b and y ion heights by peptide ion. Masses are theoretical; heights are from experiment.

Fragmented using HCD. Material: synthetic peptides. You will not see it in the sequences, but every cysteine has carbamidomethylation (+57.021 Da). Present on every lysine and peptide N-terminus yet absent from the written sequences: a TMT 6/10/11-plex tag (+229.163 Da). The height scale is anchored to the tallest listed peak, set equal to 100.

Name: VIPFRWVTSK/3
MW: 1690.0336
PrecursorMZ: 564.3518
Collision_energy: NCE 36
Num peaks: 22
282.681 1 y3(2+)
329.239 4 b1
376.276 2 y1
421.776 4 b5(2+)
442.323 6 b2
463.308 3 y2
503.306 1 y6(2+)
514.816 1 b6(2+)
539.375 1 b3
564.350 100 b7(2+)
576.840 1 y7(2+)
614.874 1 b8(2+)
625.366 4 y8(2+)
658.390 1 b9(2+)
663.424 3 y4
681.908 3 y9(2+)
686.444 1 b4
842.545 1 b5
849.503 4 y5
1028.624 1 b6
1127.693 1 b7
1249.725 1 y8

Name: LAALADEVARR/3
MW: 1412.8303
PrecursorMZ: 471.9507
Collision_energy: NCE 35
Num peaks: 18
175.119 43 y1
201.632 5 y3(2+)
251.166 34 y4(2+)
315.688 89 y5(2+)
343.254 22 b1
373.201 11 y6(2+)
402.257 11 y3
414.291 32 b2
465.262 5 y8(2+)
485.328 100 b3
500.780 7 y9(2+)
501.326 5 y4
536.299 9 y10(2+)
598.413 53 b4
630.368 52 y5
669.450 13 b5
784.477 38 b6
913.519 11 b7

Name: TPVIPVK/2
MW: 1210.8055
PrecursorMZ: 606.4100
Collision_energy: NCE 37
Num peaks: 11
331.218 53 b1
343.244 2 y4(2+)
376.276 24 y1
475.344 4 y2
527.339 21 b3
572.397 100 y3
640.423 25 b4
685.481 15 y4
784.549 3 y5
836.544 2 b6
881.602 35 y6